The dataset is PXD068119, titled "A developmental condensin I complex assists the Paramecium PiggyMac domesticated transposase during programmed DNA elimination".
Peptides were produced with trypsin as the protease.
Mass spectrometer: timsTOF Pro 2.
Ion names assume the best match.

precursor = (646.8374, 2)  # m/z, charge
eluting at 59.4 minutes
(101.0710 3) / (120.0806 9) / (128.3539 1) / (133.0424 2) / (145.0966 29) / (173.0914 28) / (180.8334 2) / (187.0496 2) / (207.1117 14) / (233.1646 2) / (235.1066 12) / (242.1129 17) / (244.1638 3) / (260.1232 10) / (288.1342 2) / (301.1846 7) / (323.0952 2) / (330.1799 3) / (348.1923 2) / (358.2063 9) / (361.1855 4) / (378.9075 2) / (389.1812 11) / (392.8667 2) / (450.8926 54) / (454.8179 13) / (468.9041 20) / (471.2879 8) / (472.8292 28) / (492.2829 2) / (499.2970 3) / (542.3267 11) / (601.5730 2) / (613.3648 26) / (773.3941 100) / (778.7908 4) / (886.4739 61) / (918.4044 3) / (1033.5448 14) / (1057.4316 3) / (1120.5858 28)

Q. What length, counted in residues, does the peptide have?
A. 13 amino acid residues.

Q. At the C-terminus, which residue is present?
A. Residue: lysine (K).

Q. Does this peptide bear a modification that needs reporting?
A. Yes. On the peptide: carbamidomethylation on C6.

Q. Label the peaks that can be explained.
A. {"y_2": 244.16, "y_3": 301.18, "y_4": 358.21, "y_5": 471.29, "y_6": 542.33, "y_7": 613.36, "y_8": 773.39, "y_9": 886.47, "y_10": 1033.54, "y_11": 1120.59, "b_2": 173.09, "b_3": 260.12, "b_3-H2O": 242.11, "b_4-H2O": 389.18, "a_2": 145.10, "int(SF-CO)": 207.11, "int(SF)": 235.11, "int(SFL-H2O)": 330.18, "int(SFL)": 348.19, "immonium F": 120.08, "immonium C(cam)": 133.04}

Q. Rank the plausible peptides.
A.
  TASFLC[+57.0215]AALGGPK (0.99)